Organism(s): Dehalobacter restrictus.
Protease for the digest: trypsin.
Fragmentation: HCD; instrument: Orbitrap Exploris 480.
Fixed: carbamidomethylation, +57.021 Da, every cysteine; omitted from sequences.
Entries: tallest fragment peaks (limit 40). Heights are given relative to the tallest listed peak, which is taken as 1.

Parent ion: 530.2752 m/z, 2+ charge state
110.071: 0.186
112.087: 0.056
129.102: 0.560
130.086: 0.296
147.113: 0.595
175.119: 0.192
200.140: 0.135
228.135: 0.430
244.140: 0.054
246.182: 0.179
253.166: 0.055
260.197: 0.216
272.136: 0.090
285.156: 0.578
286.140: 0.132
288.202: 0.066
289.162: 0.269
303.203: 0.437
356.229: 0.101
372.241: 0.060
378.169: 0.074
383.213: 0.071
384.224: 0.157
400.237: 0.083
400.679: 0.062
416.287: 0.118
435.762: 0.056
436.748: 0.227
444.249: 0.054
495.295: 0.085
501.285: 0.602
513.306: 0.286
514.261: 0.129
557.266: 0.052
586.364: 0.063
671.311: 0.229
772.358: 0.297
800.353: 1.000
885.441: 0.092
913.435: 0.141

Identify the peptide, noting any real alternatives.
1. GDREVNEIK (99%)

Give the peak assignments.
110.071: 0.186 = ?
112.087: 0.056 = immonium R-17
129.102: 0.560 = y1-18
130.086: 0.296 = y1-17
147.113: 0.595 = y1
175.119: 0.192 = ?
200.140: 0.135 = ?
228.135: 0.430 = ?
244.140: 0.054 = ?
246.182: 0.179 = ?
253.166: 0.055 = ?
260.197: 0.216 = y2
272.136: 0.090 = ?
285.156: 0.578 = ?
286.140: 0.132 = ?
288.202: 0.066 = ?
289.162: 0.269 = ?
303.203: 0.437 = ?
356.229: 0.101 = ?
372.241: 0.060 = ?
378.169: 0.074 = ?
383.213: 0.071 = ?
384.224: 0.157 = ?
400.237: 0.083 = ?
400.679: 0.062 = b7(2+)
416.287: 0.118 = ?
435.762: 0.056 = ?
436.748: 0.227 = ?
444.249: 0.054 = y7(2+)
495.295: 0.085 = ?
501.285: 0.602 = ?
513.306: 0.286 = ?
514.261: 0.129 = ?
557.266: 0.052 = b5
586.364: 0.063 = ?
671.311: 0.229 = b6
772.358: 0.297 = a7
800.353: 1.000 = b7
885.441: 0.092 = a8
913.435: 0.141 = b8

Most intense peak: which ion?
It is b7 at m/z 800.353: the first 7 residues (GDREVNE), charge 1+.

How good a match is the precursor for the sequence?
Against the calculated m/z of 530.2751, the error is +0.2 ppm.

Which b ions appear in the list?
b5, b6, b7 and b8.